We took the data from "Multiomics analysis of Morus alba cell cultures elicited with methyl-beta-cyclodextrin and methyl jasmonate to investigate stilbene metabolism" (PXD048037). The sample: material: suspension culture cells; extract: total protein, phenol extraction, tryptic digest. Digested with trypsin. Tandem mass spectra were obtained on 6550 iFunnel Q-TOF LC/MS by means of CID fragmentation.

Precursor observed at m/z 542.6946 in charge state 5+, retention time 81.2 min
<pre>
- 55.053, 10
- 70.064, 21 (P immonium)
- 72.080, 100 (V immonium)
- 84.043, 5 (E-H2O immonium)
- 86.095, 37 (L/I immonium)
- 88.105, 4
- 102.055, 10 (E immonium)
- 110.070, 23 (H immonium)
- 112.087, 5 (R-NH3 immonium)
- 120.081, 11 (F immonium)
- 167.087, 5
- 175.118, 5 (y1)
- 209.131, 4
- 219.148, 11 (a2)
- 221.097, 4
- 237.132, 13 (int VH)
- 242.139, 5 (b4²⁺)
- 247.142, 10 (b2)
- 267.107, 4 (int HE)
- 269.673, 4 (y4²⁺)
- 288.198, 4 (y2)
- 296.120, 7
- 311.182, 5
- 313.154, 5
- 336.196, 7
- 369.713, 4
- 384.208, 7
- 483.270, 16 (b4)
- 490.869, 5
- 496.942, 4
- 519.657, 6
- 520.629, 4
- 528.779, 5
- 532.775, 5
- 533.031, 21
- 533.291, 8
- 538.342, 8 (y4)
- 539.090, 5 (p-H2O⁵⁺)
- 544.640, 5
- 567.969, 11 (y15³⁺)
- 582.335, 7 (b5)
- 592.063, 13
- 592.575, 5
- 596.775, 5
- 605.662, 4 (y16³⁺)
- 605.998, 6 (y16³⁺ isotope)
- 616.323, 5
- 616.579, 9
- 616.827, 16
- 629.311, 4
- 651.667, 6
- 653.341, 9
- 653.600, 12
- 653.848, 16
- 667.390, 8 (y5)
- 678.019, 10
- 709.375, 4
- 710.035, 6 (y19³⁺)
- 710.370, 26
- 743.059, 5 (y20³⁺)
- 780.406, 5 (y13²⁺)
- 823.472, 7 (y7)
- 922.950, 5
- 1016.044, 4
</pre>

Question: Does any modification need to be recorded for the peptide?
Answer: No, nothing to report.

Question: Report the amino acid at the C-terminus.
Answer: Arginine, written R.

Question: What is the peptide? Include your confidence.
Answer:
* VFVHVPSEIAAHEVEEIGVEHLLR, 0.99

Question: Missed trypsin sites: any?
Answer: Missed cleavages: none.

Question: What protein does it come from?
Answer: Putative 26S proteasome non-ATPase regulatory subunit 7 (L484_026375, W9R630, Morus notabilis), residues 162 to 185.

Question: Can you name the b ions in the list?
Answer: b2, b4 and b5.